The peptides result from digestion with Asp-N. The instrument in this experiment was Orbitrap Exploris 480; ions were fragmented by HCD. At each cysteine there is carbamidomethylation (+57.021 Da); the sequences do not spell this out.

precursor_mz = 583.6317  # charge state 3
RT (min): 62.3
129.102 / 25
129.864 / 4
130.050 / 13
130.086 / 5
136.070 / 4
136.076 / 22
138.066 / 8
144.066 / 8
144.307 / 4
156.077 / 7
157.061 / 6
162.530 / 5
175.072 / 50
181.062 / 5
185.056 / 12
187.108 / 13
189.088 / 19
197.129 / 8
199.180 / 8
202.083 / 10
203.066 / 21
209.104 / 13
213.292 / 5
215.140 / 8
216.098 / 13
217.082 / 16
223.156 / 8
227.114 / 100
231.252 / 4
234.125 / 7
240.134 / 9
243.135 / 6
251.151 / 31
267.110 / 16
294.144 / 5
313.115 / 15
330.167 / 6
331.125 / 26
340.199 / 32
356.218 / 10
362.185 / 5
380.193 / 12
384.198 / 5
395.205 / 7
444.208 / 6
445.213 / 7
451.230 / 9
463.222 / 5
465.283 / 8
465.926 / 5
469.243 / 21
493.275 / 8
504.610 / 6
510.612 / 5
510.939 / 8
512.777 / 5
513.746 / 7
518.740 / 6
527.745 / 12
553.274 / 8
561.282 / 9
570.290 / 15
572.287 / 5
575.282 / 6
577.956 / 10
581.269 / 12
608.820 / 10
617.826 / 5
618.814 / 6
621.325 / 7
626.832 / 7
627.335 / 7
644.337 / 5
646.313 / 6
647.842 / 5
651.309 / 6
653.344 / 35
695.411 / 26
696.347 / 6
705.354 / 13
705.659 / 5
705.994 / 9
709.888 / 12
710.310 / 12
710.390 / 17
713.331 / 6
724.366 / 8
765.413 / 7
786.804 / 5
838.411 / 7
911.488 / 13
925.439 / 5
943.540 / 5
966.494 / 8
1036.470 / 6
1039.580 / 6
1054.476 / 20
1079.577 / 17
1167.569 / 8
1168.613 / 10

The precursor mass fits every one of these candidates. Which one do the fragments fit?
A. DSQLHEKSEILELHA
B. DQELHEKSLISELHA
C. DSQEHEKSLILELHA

Selected: A, DSQLHEKSEILELHA. For the b and y ions, the match counts are 21 for A, 4 for B and 11 for C.

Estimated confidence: 99%
Labelled peaks:
227.114	y2
175.072	a2
653.344	y11²⁺
340.199	y3
251.151	int(LH)
695.411	y6
331.125	b3
469.243	y4
203.066	b2
1054.476	b9
189.088	int(SE-CO)
710.390	y12²⁺ isotope
267.110	int(HE)
217.082	int(SE)
313.115	b3-H2O
705.354	b12²⁺
209.104	y2-H2O
911.488	y8
216.098	int(SQ)
709.888	y12²⁺
710.310	b6
380.193	int(LHE)
185.056	b2-H2O
527.745	b9²⁺
581.269	b5
577.956	parent-NH3³⁺
356.218	int(EIL)
1168.613	y10
451.230	y4-H2O
223.156	int(LH-CO)
553.274	a5
493.275	int(LELH)
1167.569	b10
215.140	int(EI-CO)
395.205	int(HEK)
838.411	b7
330.167	int(SEI)
1036.470	b9-H2O
1039.580	y9
518.740	b9-H2O²⁺
696.347	b12-H2O²⁺
243.135	int(EI)
575.282	b10-H2O²⁺
444.208	b4
925.439	b8
644.337	y11-H2O²⁺
463.222	b8²⁺
362.185	int(LHE-H2O)